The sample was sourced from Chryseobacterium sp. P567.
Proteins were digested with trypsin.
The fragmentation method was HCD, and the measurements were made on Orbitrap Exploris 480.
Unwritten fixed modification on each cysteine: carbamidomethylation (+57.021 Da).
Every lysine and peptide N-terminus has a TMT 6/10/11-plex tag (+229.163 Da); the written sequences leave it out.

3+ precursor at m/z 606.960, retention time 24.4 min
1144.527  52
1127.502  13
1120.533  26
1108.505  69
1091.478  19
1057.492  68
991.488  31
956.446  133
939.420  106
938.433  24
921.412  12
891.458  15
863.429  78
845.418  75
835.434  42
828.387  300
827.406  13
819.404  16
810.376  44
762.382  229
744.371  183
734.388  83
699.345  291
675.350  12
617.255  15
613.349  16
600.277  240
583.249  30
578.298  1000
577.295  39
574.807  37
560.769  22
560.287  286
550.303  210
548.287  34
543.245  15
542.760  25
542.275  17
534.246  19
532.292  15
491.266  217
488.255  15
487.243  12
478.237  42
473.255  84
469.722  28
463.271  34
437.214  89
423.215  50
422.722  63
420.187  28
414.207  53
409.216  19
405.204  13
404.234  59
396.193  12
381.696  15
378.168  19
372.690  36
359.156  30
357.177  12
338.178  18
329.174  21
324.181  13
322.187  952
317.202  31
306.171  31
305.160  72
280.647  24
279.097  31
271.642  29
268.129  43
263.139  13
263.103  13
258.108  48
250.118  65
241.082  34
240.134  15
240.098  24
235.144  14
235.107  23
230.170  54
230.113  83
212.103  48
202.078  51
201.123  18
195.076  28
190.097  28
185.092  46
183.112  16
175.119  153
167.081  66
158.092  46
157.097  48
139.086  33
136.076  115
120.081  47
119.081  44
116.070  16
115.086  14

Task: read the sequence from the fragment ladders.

The precursor sits at m/z 606.960 with charge 3+, so the neutral mass is 1817.858 Da.

y ladder from the C-terminus, baseline water + proton = 19.018:
y1 175.119: +156.101 = R
y2 322.187: +147.068 = F
y3 437.214: +115.027 = D
y4 600.277: +163.063 = Y
y5 699.345: +99.068 = V
y6 828.387: +129.042 = E
y7 956.446: +128.059 = Q
y8 1057.492: +101.046 = T
y9 1144.527: +87.035 = S
Taking the last y ion from MH+ leaves 674.34 = an unassigned stretch

b series | from N-terminus | start H+ (1.007):
b1 317.202: +316.195 = S with the terminal +229.16
b2 404.234: +87.032 = S
b3 491.266: +87.032 = S
b4 578.298: +87.032 = S
b5 675.350: +97.052 = P
b6 762.382: +87.032 = S
b7 863.429: +101.047 = T
b8 991.488: +128.059 = Q
b9 1120.533: +129.045 = E

The sequence assigned to this spectrum is SSSSPSTQEVYDFR, and its computed mass is 1817.863 Da.

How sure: 0.99
Fragment matches: 120.081 -> immonium F | 136.076 -> immonium Y | 157.097 -> internal SP-CO | 158.092 -> y1-NH3 | 167.081 -> internal SP-H2O | 175.119 -> y1 | 185.092 -> internal SP | 212.103 -> internal TQ-H2O | 230.113 -> internal TQ | 230.170 -> tag ion | 235.107 -> internal DF-CO | 235.144 -> internal VY-CO | 240.098 -> internal QE-H2O | 258.108 -> internal QE | 263.103 -> internal DF | 263.139 -> internal VY | 279.097 -> internal YD | 305.160 -> y2-NH3 | 317.202 -> b1 | 322.187 -> y2 | 357.177 -> internal QEV | 359.156 -> internal TQE | 378.168 -> internal VYD | 404.234 -> b2 | 420.187 -> y3-NH3 | 437.214 -> y3 | 463.271 -> a3 | 469.722 -> y7-H2O++ | 473.255 -> b3-H2O | 491.266 -> b3 | 550.303 -> a4 | 560.287 -> b4-H2O | 578.298 -> b4 | 583.249 -> y4-NH3 | 600.277 -> y4 | 675.350 -> b5 | 699.345 -> y5 | 734.388 -> a6 | 744.371 -> b6-H2O | 762.382 -> b6 | 810.376 -> y6-H2O | 828.387 -> y6 | 835.434 -> a7 | 845.418 -> b7-H2O | 863.429 -> b7 | 938.433 -> y7-H2O | 939.420 -> y7-NH3 | 956.446 -> y7 | 991.488 -> b8 | 1057.492 -> y8 | 1120.533 -> b9 | 1127.502 -> y9-NH3 | 1144.527 -> y9